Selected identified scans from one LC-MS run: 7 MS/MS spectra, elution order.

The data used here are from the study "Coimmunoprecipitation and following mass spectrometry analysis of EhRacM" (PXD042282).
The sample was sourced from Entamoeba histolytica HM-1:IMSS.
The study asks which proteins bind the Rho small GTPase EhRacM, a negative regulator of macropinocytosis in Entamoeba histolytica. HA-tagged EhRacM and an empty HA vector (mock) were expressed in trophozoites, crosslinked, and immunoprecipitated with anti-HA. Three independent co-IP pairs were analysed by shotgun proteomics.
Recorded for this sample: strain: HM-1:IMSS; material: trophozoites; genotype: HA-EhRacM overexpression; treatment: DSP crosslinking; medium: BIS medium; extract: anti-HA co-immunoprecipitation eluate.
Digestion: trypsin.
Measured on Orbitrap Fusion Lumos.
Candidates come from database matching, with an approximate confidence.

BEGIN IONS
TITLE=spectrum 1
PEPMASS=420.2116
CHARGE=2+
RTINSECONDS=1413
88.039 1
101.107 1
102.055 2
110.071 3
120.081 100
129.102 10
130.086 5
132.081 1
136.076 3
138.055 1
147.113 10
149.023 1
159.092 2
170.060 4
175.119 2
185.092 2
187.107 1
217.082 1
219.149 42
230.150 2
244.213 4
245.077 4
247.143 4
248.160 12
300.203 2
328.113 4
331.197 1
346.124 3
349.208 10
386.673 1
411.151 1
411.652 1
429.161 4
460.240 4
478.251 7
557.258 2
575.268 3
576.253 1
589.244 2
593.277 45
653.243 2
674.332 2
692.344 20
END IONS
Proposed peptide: FVDETTK (99%)
Precursor error: +1.7 ppm
Measured neutral mass: 838.409 Da
Order not shown by the fragments: none
Labelled peaks: 88.039 = imm D, 101.107 = imm K, 102.055 = imm E, 120.081 = imm F, 129.102 = y1-H2O+, 130.086 = y1-NH3+, 147.113 = y1+, 217.082 = internal-DE-CO, 219.149 = a2+, 230.150 = y2-H2O+, 245.077 = internal-DE, 247.143 = b2+, 248.160 = y2+, 328.113 = internal-DET-H2O, 331.197 = y3-H2O+, 346.124 = internal-DET, 349.208 = y3+, 460.240 = y4-H2O+, 478.251 = y4+, 575.268 = y5-H2O+, 576.253 = y5-NH3+, 593.277 = y5+, 674.332 = y6-H2O+, 692.344 = y6+

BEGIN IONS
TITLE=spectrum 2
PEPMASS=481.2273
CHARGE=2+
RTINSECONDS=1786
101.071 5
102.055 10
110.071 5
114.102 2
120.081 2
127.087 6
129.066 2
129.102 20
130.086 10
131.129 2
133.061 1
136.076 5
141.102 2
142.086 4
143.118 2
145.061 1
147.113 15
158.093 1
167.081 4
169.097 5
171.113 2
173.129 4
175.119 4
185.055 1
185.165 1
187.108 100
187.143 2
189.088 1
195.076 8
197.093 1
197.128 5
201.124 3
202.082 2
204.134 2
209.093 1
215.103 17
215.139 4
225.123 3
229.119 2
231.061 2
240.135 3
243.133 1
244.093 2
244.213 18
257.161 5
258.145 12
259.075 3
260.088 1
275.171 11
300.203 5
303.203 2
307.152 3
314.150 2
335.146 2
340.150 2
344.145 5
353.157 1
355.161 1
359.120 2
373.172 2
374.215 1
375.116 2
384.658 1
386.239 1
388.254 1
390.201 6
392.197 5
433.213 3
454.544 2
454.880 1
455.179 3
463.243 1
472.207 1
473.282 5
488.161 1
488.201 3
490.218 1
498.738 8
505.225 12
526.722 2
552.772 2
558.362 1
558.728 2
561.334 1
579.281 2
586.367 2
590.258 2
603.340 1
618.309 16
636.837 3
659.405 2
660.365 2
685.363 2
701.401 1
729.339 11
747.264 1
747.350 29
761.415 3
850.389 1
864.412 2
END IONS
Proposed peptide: DVELDDQK (99%)
Precursor error: +0.0 ppm
Measured neutral mass: 960.440 Da
Order not shown by the fragments: D1-V2
Labelled peaks: 101.071 = imm Q, 102.055 = imm E, 129.102 = y1-H2O+, 130.086 = y1-NH3+, 147.113 = y1+, 187.108 = a2+, 197.093 = b2-H2O+, 201.124 = internal-VE-CO, 215.103 = b2+, 215.139 = internal-EL-CO, 225.123 = internal-EL-H2O, 229.119 = internal-VE, 231.061 = internal-DD, 243.133 = internal-EL, 244.093 = internal-DQ, 257.161 = y2-H2O+, 258.145 = y2-NH3+, 275.171 = y2+, 344.145 = b3+, 359.120 = internal-DDQ, 373.172 = y3-NH3+, 390.201 = y3+, 472.207 = internal-LDDQ, 488.201 = y4-NH3+, 505.225 = y4+, 618.309 = y5+, 729.339 = y6-H2O+, 747.350 = y6+

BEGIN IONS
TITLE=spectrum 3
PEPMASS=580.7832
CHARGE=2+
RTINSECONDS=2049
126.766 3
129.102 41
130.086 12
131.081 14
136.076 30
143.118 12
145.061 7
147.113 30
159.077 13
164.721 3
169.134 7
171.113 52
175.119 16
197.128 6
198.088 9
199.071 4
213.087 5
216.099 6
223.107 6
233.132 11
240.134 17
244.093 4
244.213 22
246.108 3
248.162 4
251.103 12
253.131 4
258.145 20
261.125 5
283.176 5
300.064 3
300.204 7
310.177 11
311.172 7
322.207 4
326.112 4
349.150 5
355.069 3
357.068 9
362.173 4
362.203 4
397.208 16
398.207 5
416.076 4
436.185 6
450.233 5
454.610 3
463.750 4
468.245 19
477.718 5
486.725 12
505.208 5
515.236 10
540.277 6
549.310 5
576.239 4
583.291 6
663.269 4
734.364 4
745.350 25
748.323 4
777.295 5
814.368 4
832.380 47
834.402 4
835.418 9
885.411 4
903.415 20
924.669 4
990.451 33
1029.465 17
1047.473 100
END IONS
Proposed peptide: IGSASYNASYK (99%)
Precursor error: +0.8 ppm
Taxon: Entamoeba histolytica
Measured neutral mass: 1159.552 Da
Order not shown by the fragments: Y6-N7
Labelled peaks: 129.102 = y1-H2O+, 130.086 = y1-NH3+, 131.081 = internal-SA-CO, 136.076 = imm Y, 143.118 = a2+, 145.061 = internal-GS, 147.113 = y1+, 159.077 = internal-SA, 171.113 = b2+, 198.088 = internal-GSA-H2O, 216.099 = internal-GSA, 223.107 = internal-SY-CO, 240.134 = b3-H2O+, 246.108 = internal-SAS, 251.103 = internal-SY, 258.145 = b3+, 310.177 = y2+, 311.172 = b4-H2O+, 349.150 = internal-YNA, 397.208 = y3+, 398.207 = b5-H2O+, 436.185 = internal-ASYN, 450.233 = y4-H2O+, 468.245 = y4+, 486.725 = y9-H2O++, 515.236 = y10-H2O++, 745.350 = y6+, 814.368 = y7-H2O+, 832.380 = y7+, 885.411 = y8-H2O+, 903.415 = y8+, 990.451 = y9+, 1029.465 = y10-H2O+, 1047.473 = y10+

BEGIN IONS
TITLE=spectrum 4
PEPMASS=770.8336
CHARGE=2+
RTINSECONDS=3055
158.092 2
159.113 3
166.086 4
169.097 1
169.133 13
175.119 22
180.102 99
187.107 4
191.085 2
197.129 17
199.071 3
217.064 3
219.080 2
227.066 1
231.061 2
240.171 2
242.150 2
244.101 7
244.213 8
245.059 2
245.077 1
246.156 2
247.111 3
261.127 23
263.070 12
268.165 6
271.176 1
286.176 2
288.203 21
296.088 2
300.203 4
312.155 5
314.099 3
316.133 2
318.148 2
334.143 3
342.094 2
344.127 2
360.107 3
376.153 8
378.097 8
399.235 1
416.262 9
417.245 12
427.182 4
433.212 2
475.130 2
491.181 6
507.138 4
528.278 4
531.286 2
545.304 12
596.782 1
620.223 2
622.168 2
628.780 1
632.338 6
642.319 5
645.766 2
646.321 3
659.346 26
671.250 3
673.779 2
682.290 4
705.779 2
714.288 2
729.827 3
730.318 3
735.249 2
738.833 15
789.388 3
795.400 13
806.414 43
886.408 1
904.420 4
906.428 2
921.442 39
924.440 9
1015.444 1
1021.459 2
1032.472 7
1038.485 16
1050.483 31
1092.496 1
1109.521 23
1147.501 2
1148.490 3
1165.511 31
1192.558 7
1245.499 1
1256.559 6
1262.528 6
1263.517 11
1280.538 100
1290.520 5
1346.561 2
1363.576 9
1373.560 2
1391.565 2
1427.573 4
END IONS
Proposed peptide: LM(ox)DDEDFNQELR (99%)
Precursor error: +1.0 ppm
Measured neutral mass: 1539.653 Da
Order not shown by the fragments: none
Labelled peaks: 158.092 = y1-NH3+, 175.119 = y1+, 197.129 = b2-CH4SO+, 227.066 = internal-DE-H2O, 231.061 = internal-DD, 245.077 = internal-DE, 261.127 = b2+, 263.070 = internal-M(ox)D, 271.176 = y2-NH3+, 288.203 = y2+, 312.155 = b3-CH4SO+, 376.153 = b3+, 378.097 = internal-M(ox)DD, 399.235 = y3-H2O+, 417.245 = y3+, 427.182 = b4-CH4SO+, 475.130 = internal-DDED, 491.181 = b4+, 507.138 = internal-M(ox)DDE, 528.278 = y4-NH3+, 545.304 = y4+, 620.223 = b5+, 642.319 = y5-NH3+, 659.346 = y5+, 671.250 = b6-CH4SO+, 682.290 = y11-CH4SO++, 705.779 = y11-NH3++, 714.288 = y11++, 735.249 = b6+, 738.833 = parent-CH4SO++, 789.388 = y6-NH3+, 806.414 = y6+, 904.420 = y7-NH3+, 921.442 = y7+, 1032.472 = y8-H2O+, 1050.483 = y8+, 1147.501 = y9-H2O+, 1148.490 = y9-NH3+, 1165.511 = y9+, 1262.528 = y10-H2O+, 1263.517 = y10-NH3+, 1280.538 = y10+, 1363.576 = y11-CH4SO+, 1427.573 = y11+

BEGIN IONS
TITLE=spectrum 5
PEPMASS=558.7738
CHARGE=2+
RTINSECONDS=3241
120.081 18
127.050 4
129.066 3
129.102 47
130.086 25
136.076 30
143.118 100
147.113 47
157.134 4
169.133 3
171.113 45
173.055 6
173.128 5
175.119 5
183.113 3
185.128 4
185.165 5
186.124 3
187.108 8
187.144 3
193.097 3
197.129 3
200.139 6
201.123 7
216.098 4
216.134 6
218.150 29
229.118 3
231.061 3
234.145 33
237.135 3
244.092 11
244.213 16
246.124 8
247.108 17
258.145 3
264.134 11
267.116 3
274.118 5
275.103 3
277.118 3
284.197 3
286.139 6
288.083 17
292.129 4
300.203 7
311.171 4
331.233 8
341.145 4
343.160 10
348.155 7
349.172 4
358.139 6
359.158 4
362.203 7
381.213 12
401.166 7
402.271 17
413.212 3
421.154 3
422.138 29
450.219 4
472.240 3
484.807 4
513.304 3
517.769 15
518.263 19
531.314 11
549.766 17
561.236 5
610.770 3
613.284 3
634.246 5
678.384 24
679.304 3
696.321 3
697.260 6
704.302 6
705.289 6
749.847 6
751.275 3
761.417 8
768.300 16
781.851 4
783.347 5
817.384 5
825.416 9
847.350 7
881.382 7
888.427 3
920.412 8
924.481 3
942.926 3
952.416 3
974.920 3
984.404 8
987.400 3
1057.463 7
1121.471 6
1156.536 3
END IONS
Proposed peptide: QYM(ox)FEALAK (99%)
Precursor error: +0.8 ppm
Taxon: Entamoeba histolytica
Measured neutral mass: 1115.533 Da
Order not shown by the fragments: Q1-Y2
Labelled peaks: 120.081 = imm F, 129.102 = y1-H2O+, 130.086 = y1-NH3+, 136.076 = imm Y, 147.113 = y1+, 200.139 = y2-H2O+, 201.123 = y2-NH3+, 218.150 = y2+, 264.134 = a2+, 274.118 = b2-H2O+, 275.103 = b2-NH3+, 292.129 = b2+, 331.233 = y3+, 348.155 = internal-FEA, 381.213 = y7-CH4SO++, 402.271 = y4+, 413.212 = y7++, 421.154 = b3-H2O+, 422.138 = b3-NH3+, 513.304 = y5-H2O+, 531.314 = y5+, 549.766 = parent-H2O++, 678.384 = y6+, 697.260 = b5-H2O+, 761.417 = y7-CH4SO+, 768.300 = b6-H2O+, 825.416 = y7+, 881.382 = b7-H2O+, 924.481 = y8-CH4SO+, 952.416 = b8-H2O+
Probable second peptide in the scan: AVLGDDVNEVVHHSM(ox)YTDSK [z=4] - 171.113 = b2+, 234.145 = y2+, 284.197 = b3+, 349.172 = y3+, 450.219 = y4+, 613.284 = y5+, 847.350 = y7+, 984.404 = y8+, 1121.471 = y9+

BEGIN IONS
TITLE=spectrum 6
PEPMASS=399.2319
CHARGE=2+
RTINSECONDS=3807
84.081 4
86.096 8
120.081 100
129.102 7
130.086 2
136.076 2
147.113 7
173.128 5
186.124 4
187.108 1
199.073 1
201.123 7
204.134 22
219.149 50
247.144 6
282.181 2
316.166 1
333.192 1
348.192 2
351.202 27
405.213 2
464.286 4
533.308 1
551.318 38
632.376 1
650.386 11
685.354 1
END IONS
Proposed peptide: FVSLFGK (99%)
Precursor error: +1.2 ppm
Measured neutral mass: 796.449 Da
Order not shown by the fragments: none
Labelled peaks: 84.081 = imm K-NH3, 86.096 = imm L/I, 120.081 = imm F, 129.102 = y1-H2O+, 130.086 = y1-NH3+, 147.113 = y1+, 173.128 = internal-SL-CO, 186.124 = y2-H2O+, 187.108 = y2-NH3+, 201.123 = internal-SL, 204.134 = y2+, 219.149 = a2+, 247.144 = b2+, 316.166 = b3-H2O+, 333.192 = y3-H2O+, 348.192 = internal-SLF, 351.202 = y3+, 405.213 = internal-SLFG, 464.286 = y4+, 533.308 = y5-H2O+, 551.318 = y5+, 632.376 = y6-H2O+, 650.386 = y6+

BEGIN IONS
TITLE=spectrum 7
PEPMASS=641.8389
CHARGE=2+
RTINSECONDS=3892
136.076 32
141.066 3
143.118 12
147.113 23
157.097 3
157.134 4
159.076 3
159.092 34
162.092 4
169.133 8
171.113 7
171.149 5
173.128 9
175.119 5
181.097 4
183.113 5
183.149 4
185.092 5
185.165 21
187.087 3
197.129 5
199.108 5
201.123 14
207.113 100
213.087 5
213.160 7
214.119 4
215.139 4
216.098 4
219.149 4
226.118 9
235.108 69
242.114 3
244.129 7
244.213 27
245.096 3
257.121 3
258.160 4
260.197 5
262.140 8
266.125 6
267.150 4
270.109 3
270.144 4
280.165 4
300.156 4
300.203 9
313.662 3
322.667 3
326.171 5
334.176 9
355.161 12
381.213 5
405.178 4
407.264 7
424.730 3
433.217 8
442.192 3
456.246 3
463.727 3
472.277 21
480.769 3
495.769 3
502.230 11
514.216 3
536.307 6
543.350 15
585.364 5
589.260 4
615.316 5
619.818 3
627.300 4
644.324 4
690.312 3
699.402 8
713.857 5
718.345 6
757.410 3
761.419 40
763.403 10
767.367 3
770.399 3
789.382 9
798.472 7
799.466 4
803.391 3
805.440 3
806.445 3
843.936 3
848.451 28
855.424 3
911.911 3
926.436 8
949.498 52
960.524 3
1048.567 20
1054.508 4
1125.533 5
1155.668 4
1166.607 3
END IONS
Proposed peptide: SFVTSPQEFIK (99%)
Precursor error: +2.1 ppm
Taxon: Entamoeba histolytica
Measured neutral mass: 1281.663 Da
Order not shown by the fragments: S1-F2, P6-Q7
Labelled peaks: 147.113 = y1+, 207.113 = a2+, 235.108 = b2+, 260.197 = y2+, 334.176 = b3+, 355.161 = internal-PQE, 381.213 = y6++, 405.178 = internal-QEF, 407.264 = y3+, 424.730 = y7++, 442.192 = internal-SPQE, 502.230 = internal-PQEF, 536.307 = y4+, 615.316 = internal-PQEFI, 761.419 = y6+, 848.451 = y7+, 949.498 = y8+, 1048.567 = y9+
Probable second peptide in the scan: QHHQLLPTYFDPSIVK [z=3] - 266.125 = b2+, 543.350 = y5+, 644.324 = b5+, 757.410 = b6+, 805.440 = y7+, 1166.607 = y10+